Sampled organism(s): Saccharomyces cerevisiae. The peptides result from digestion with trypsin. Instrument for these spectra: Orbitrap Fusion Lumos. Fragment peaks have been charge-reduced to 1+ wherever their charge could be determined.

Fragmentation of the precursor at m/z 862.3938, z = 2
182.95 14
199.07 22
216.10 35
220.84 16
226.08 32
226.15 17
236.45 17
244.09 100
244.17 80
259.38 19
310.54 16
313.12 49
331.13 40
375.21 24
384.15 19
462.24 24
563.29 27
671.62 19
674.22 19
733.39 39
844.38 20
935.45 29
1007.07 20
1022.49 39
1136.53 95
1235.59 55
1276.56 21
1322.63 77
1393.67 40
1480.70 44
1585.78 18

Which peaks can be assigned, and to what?
244.17: y(2); 375.21: y(3); 462.24: y(4); 563.29: y(5); 733.39: y(7); 935.45: y(9); 1022.49: y(10); 1136.53: y(11); 1235.59: y(12); 1322.63: y(13); 1393.67: y(14); 1480.70: y(15); 244.09: b(2); 331.13: b(3); 226.15: y(2)-H2O; 226.08: b(2)-H2O; 313.12: b(3)-H2O; 384.15: b(4)-H2O; 216.10: a(2)

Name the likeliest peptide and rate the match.
#1 NESASVNSSDGLTSMPK - 0.99